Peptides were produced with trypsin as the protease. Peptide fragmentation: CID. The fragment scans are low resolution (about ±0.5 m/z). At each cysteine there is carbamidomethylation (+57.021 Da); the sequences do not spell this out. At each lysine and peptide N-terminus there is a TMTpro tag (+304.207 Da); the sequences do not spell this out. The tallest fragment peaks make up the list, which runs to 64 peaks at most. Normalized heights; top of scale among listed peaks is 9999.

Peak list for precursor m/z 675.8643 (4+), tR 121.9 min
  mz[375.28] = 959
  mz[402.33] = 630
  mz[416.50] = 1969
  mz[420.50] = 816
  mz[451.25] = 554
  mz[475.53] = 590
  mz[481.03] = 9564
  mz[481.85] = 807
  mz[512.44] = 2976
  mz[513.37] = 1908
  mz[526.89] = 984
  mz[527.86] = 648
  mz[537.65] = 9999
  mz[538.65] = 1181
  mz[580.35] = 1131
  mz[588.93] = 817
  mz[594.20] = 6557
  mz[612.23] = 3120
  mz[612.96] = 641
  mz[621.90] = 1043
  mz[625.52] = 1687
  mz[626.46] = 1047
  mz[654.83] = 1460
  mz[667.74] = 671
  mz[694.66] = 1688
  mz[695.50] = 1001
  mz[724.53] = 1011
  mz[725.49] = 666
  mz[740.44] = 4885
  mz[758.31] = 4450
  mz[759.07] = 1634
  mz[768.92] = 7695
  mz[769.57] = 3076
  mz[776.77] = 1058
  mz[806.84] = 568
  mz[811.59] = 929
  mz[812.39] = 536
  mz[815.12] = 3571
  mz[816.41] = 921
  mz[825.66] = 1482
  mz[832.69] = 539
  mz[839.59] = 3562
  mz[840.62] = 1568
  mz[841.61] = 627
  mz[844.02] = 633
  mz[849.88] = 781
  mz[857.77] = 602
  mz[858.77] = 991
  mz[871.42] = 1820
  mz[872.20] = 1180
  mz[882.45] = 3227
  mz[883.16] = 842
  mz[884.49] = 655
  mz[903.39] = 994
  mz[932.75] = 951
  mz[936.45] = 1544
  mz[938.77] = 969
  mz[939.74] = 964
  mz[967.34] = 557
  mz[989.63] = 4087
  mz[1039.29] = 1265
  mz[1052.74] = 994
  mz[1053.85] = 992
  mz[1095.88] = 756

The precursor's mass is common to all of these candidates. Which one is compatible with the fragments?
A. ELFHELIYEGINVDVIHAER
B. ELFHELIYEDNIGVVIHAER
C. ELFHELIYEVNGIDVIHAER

A, peptide ELFHELIYEGINVDVIHAER. Matches among the b and y ions: 19 for A, 14 for B and 15 for C.

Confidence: very strong, 99%
Peak identities:
ion	m/z
y3	375.28
b4^2+	416.50
y7^2+	420.50
b5^2+	481.03
y4	512.44
y9^2+	526.89
b6^2+	537.65
b7^2+	594.20
y11^2+	612.23
y5	625.52
b3	694.66
b3 isotope	695.50
y6	724.53
y13^2+	758.31
y7	839.59
y7 isotope	840.62
y15^2+	871.42
b12^2+	882.45
y8	938.77
y9	1052.74